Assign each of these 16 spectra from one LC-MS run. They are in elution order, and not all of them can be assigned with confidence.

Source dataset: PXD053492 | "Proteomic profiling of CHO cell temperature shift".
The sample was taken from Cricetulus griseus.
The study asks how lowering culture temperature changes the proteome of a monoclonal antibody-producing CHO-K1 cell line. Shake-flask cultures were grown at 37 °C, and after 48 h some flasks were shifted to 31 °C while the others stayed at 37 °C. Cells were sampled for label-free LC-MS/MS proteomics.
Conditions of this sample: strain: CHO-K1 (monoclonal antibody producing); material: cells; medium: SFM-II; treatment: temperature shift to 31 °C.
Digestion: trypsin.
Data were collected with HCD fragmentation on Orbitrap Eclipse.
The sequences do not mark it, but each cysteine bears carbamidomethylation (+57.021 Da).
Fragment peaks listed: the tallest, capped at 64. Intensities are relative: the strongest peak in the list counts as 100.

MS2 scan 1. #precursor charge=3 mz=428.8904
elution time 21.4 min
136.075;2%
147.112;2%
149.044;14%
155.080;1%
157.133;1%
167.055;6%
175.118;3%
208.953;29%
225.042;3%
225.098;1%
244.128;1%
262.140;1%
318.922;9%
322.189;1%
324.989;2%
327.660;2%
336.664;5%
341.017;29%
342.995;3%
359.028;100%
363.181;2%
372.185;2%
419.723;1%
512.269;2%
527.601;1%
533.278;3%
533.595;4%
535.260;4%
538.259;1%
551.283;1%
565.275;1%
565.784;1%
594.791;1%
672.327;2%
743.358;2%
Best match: GFGGKYGIDKDK (0.45)
Interpreted peaks:
m/z 147.11: y1 +K
m/z 262.14: y2 +D
m/z 419.72: y7^2+
m/z 512.27: b10^2+
m/z 244.13: y2-H2O
m/z 136.08: Y immonium

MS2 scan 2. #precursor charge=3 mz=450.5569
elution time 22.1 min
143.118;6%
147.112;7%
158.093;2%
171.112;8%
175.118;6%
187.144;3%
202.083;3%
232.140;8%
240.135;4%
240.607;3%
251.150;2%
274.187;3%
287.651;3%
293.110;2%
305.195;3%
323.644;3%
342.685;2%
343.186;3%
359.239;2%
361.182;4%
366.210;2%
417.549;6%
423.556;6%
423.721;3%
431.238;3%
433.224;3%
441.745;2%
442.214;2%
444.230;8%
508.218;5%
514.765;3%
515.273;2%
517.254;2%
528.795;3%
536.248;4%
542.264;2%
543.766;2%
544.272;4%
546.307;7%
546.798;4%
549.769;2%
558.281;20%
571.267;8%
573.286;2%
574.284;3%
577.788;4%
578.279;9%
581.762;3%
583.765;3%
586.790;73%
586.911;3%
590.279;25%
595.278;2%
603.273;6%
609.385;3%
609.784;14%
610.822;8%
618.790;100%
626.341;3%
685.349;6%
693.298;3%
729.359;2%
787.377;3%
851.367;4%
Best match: unidentified

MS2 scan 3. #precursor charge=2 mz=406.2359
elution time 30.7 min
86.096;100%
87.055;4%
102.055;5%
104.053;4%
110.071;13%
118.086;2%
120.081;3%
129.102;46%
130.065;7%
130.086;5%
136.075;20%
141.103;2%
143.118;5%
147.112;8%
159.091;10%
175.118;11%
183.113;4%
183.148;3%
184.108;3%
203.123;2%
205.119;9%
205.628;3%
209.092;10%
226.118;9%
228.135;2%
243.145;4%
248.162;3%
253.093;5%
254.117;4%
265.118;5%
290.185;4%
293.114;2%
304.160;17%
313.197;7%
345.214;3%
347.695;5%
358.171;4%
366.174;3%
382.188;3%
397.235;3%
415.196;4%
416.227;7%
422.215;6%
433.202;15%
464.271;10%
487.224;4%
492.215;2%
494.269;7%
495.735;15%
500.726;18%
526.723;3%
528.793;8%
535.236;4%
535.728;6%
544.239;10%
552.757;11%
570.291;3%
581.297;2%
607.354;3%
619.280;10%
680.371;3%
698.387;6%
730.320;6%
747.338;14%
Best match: LKDHLSV (0.75)
Interpreted peaks:
m/z 118.09: y1 +V
m/z 205.12: y2 +S
m/z 228.14: y4^2+ +HL
m/z 570.29: y5 +D
m/z 698.39: y6 +K
m/z 494.27: b4
m/z 607.35: b5 +L
m/z 347.70: b6^2+ +S
m/z 680.37: y6-H2O
m/z 397.24: precursor-H2O^2+
m/z 86.10: L/I immonium
m/z 110.07: H immonium

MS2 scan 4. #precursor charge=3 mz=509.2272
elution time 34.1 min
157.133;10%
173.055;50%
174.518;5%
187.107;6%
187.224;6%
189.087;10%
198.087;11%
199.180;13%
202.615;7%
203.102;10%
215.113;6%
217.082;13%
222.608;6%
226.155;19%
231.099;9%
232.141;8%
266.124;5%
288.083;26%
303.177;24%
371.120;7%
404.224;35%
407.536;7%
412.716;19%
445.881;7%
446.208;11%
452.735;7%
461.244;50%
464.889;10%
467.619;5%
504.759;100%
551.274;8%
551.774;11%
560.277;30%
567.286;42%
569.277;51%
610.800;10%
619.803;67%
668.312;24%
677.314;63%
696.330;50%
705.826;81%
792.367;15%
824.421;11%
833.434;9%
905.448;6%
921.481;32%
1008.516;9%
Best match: none found

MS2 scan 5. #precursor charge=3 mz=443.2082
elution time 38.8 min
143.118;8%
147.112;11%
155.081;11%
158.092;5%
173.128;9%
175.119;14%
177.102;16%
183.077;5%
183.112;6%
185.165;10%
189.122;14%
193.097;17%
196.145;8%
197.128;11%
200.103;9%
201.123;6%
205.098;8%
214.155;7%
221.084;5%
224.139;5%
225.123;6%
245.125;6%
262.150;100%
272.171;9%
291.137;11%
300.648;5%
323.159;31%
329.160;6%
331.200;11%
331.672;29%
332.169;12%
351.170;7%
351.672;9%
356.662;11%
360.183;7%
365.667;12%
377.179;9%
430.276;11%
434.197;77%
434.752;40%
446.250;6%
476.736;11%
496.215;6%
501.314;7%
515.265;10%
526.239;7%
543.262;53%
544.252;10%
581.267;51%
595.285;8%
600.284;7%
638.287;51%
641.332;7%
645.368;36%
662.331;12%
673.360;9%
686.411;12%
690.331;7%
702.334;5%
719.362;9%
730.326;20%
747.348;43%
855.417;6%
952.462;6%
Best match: unknown

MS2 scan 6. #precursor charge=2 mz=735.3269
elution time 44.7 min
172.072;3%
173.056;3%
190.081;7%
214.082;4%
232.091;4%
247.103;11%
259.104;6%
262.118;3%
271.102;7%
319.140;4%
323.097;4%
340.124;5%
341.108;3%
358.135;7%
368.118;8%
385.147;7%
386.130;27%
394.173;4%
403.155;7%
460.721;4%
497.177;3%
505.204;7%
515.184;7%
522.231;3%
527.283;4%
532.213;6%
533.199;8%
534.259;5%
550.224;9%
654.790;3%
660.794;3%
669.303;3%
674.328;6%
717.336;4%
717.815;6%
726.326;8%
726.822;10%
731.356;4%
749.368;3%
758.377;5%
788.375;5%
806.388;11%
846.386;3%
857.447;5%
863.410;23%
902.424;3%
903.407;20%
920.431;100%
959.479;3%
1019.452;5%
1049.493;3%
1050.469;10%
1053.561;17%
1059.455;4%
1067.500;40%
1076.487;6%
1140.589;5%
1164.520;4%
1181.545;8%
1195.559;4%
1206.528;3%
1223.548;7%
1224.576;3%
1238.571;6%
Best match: not identified

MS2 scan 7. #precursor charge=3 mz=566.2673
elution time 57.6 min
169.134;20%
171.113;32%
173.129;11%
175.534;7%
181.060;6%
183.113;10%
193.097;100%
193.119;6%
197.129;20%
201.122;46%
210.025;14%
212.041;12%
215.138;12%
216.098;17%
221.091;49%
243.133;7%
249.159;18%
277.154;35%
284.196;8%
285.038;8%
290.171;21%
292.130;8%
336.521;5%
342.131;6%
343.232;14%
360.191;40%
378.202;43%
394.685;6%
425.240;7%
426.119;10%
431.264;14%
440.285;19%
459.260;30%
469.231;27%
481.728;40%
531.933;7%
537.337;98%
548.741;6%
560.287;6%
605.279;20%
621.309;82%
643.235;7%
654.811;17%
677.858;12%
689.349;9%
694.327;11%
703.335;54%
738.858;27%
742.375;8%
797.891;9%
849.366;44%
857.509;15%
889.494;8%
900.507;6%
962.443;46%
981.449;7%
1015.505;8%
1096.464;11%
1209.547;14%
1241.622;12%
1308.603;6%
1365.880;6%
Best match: none found

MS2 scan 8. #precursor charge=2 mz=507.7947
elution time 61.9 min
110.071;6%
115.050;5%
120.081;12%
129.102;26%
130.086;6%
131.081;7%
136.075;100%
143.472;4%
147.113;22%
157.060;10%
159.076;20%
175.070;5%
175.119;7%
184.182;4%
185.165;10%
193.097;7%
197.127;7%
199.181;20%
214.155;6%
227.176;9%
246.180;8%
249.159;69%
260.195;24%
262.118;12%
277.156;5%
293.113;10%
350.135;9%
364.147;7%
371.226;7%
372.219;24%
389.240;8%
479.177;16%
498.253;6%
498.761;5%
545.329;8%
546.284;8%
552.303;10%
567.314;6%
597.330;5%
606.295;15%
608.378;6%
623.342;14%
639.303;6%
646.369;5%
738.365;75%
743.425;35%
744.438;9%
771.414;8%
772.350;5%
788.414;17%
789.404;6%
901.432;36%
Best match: SALPTGIEVK (0.95)
PTMs: none | Calculated mass: 1013.5757 Da | Mass error: -0.9 ppm
Interpreted peaks:
m/z 147.11: y1 +K
m/z 246.18: y2 +V
m/z 545.33: y5 +GIE
m/z 646.37: y6 +T
m/z 743.43: y7 +P
m/z 372.22: y7^2+
m/z 159.08: b2 +SA
m/z 129.10: y1-H2O
m/z 130.09: y1-NH3
m/z 131.08: a2
Further peaks fit a co-eluting peptide: LYDAYELK (2+), giving y2 260.20, b2 277.16, y3 389.24, y4 552.30, y5 623.34, y6 738.37, y7 901.43

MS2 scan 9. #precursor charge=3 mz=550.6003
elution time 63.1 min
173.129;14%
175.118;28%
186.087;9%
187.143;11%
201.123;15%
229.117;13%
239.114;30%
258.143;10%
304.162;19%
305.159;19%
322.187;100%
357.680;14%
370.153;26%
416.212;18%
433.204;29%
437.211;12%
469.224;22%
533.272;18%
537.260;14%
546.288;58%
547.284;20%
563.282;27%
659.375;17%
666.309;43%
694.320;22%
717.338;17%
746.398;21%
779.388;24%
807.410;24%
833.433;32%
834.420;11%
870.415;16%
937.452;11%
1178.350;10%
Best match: unknown
Some peaks fit a peptide that may have been co-isolated: THMVVSNTLEDFQK (3+), giving b2 239.11, b3 370.15, b4 469.22, y5 666.31, y6 779.39, b8 870.42

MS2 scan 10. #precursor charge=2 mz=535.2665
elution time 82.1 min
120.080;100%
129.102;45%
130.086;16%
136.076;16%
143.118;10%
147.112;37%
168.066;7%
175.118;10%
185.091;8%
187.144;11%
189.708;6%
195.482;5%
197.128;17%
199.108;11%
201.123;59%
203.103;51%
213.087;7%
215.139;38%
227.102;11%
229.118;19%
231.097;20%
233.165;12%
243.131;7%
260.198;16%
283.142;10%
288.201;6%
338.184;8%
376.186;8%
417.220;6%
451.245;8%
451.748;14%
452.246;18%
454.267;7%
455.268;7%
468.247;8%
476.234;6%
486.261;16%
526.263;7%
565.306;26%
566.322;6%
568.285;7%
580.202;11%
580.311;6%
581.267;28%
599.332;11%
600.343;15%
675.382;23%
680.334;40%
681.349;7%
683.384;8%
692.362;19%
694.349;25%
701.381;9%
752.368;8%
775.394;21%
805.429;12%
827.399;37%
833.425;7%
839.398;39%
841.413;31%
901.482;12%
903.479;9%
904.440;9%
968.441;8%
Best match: DLFINEYR (0.65)
Interpreted peaks:
m/z 175.12: y1 +R
m/z 338.18: y2 +Y
m/z 581.27: y4 +NE
m/z 694.35: y5 +I
m/z 841.41: y6 +F
m/z 229.12: b2 +DL
m/z 376.19: b3 +F
m/z 201.12: a2
m/z 526.26: precursor-H2O^2+
m/z 120.08: F immonium
m/z 136.08: Y immonium

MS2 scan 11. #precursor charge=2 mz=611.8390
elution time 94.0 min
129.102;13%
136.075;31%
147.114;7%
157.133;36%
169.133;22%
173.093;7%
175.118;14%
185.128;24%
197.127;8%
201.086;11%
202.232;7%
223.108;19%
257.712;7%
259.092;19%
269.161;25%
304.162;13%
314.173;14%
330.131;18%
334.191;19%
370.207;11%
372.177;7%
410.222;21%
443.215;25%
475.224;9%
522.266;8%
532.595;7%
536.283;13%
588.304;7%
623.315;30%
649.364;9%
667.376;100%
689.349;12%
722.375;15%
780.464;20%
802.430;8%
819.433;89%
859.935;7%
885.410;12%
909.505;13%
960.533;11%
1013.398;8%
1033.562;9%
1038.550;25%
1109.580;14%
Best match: LAERFMAKTR (0.40) or LADQHRARQK (0.15)
Another sequence also explains some of the peaks.
Interpreted peaks, assuming the first:
m/z 175.12: y1 +R
m/z 909.51: y7
m/z 1038.55: y8 +E
m/z 1109.58: y9 +A
m/z 185.13: b2 +LA
m/z 314.17: b3 +E
m/z 819.43: b7
m/z 157.13: a2

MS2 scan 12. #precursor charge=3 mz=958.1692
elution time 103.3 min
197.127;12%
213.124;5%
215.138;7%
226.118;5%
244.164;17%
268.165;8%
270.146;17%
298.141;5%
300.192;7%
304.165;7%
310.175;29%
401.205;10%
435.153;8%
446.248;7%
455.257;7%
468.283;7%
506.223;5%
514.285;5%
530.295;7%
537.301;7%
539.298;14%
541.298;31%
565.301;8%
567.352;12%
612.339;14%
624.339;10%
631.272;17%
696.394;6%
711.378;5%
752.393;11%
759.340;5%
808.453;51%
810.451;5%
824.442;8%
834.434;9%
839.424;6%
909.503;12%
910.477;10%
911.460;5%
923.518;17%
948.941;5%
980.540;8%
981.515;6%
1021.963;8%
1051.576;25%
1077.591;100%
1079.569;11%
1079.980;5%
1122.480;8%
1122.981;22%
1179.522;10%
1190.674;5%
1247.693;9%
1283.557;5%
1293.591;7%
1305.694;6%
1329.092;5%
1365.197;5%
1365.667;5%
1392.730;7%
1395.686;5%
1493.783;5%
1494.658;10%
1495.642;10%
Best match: not identified
Some peaks fit a peptide that may have been co-isolated: VLSPAVEQVQPVMTSDLPATPVAPAEPK (3+), giving y2 244.16, b3 300.19, b5 468.28, y5 541.30, b6 567.35, y6 612.34, b7 696.39, y8 808.45, y9 909.50, b9 923.52, y10 980.54, b10 1051.58, y11 1077.59, y12 1190.67, b12 1247.69, y14 1392.73, y15 1493.78

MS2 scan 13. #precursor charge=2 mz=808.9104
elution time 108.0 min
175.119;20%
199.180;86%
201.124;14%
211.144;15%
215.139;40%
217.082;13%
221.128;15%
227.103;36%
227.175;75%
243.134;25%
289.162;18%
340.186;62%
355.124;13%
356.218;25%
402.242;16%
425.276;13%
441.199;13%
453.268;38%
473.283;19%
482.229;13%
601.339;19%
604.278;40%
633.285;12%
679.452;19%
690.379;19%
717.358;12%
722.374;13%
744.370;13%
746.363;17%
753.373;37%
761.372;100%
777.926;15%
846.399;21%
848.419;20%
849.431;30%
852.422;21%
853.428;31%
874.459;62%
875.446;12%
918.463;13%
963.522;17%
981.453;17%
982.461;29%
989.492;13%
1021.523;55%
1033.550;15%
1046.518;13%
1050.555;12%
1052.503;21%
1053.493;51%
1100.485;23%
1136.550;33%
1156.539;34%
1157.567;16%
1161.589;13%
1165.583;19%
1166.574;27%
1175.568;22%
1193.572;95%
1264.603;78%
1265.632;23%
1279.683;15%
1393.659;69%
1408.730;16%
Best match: not identified

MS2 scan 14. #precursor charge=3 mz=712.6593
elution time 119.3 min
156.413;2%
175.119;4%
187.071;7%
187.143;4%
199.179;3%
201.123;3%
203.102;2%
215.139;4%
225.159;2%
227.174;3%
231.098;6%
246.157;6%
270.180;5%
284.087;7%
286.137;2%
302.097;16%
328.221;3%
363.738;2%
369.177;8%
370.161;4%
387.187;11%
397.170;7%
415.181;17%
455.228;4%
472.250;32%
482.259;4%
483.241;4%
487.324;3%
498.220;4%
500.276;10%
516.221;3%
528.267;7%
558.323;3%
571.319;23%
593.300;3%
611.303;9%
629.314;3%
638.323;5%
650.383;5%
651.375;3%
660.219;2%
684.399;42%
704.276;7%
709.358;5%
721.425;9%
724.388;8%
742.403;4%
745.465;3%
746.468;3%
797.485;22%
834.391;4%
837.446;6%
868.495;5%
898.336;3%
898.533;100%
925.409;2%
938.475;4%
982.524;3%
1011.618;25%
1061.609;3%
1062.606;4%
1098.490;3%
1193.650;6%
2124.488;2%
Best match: YAEDIFGEICTQASAFASR (0.70)
Interpreted peaks:
m/z 175.12: y1 +R
m/z 638.32: y6
m/z 709.36: y7 +A
m/z 938.48: y9 +TQ
m/z 1098.49: y10 +C
m/z 925.41: b8
Further peaks fit a co-eluting peptide: EGDLITLLVPEAR (2+), giving b2 187.07, y2 246.16, b3 302.10, b4 415.18, y4 472.25, b5 528.27, y5 571.32, b6 629.31, y6 684.40, y7 797.49, y8 898.53, y9 1011.62

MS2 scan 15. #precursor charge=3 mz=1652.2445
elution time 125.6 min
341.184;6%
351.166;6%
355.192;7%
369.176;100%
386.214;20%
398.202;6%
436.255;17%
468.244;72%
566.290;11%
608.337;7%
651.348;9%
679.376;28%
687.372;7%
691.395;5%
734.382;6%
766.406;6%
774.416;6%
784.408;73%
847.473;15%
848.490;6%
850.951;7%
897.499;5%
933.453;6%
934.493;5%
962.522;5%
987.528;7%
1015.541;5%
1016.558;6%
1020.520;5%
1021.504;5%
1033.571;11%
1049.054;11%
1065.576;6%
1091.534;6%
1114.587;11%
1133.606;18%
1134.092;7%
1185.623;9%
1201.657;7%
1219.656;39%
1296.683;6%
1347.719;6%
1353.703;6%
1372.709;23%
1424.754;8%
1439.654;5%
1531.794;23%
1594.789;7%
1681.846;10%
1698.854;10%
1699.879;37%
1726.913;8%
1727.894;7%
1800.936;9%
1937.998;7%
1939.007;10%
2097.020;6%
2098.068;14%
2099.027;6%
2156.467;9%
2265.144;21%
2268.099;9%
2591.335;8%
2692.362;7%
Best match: unknown

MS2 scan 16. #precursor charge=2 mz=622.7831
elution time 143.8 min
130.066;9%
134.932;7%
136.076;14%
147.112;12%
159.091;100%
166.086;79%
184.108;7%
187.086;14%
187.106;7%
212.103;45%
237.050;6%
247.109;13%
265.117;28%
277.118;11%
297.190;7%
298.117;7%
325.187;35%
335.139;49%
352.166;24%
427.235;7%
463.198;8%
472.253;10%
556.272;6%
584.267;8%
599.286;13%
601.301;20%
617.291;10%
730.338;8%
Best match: unassigned